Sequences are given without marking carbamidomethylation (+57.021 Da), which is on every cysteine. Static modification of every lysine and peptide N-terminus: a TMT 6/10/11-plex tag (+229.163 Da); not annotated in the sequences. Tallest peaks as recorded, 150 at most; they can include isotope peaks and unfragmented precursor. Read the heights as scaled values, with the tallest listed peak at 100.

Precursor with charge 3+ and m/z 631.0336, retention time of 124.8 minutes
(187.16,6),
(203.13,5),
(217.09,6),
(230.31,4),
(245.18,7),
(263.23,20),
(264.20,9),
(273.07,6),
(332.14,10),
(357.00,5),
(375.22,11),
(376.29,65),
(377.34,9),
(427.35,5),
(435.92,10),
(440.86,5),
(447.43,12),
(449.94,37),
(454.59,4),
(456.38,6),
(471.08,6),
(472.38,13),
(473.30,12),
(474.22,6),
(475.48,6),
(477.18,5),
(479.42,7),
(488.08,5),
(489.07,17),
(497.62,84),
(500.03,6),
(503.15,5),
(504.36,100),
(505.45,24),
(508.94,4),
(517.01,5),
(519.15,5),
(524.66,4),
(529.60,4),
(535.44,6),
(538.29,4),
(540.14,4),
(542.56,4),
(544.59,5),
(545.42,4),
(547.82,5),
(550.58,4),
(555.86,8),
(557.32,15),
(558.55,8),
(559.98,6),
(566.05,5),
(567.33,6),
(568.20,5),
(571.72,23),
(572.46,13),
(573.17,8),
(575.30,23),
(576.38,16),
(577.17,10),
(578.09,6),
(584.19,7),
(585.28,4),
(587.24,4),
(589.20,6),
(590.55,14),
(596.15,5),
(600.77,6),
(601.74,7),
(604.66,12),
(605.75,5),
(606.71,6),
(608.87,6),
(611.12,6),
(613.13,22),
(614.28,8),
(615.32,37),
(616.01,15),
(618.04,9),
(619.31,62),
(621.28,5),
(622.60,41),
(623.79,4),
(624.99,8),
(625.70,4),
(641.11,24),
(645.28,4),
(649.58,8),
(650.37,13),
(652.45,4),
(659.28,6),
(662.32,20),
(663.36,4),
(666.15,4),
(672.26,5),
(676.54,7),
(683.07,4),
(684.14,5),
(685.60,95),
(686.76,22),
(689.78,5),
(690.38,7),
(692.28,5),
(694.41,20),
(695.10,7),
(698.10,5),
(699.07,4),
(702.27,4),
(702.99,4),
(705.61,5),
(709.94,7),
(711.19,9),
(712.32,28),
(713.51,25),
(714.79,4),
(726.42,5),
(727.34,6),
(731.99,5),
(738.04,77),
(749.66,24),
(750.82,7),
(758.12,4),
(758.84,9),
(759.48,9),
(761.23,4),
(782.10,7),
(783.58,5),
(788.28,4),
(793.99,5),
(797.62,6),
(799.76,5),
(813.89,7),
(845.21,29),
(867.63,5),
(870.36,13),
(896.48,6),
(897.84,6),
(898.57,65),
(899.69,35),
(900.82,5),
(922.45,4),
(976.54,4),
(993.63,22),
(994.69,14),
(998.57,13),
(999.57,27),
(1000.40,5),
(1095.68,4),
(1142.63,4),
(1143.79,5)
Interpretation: LIQQWPFSSAQK, probability 99%
Modified residues: only the fixed ones; Backbone bonds with an ion: 9 of 11; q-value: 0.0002; From protein: Ion-transporting P-type ATPase (PAPYR_935, A0ABQ8UT67); Protein's organism: Paratrimastix pyriformis; Residues whose order the peaks leave open: L1-I2
Annotation:
504.36 y2
685.60 b10-H2O++
497.62 y7++
898.57 b5
376.29 y1
449.94 b5++
615.32 b8++
899.69 b5 13C
712.32 b4
749.66 b11-H2O++ or y5
505.45 y2 13C
571.72 b7++
575.30 y3
993.63 y7
694.41 b10++ or b4-H2O
662.32 y4
557.32 y3-H2O
590.55 y8++
994.69 y7 13C
375.22 y5++
377.34 y1 13C
758.84 b11++
456.38 b2
896.48 y6
663.36 y4 13C
1142.63 b7

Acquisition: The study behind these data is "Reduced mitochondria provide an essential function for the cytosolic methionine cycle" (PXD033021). Species: Paratrimastix pyriformis. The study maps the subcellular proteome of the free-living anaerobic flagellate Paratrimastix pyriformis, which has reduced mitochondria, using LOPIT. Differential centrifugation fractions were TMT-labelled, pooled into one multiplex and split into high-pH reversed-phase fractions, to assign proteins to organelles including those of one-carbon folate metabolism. Sample conditions: material: cells; tmt channels: differential centrifugation subcellular fractions (LOPIT). Enzyme used for proteolysis: trypsin. Acquisition: CID on Orbitrap Fusion. Fragment tolerance: 0.5 m/z.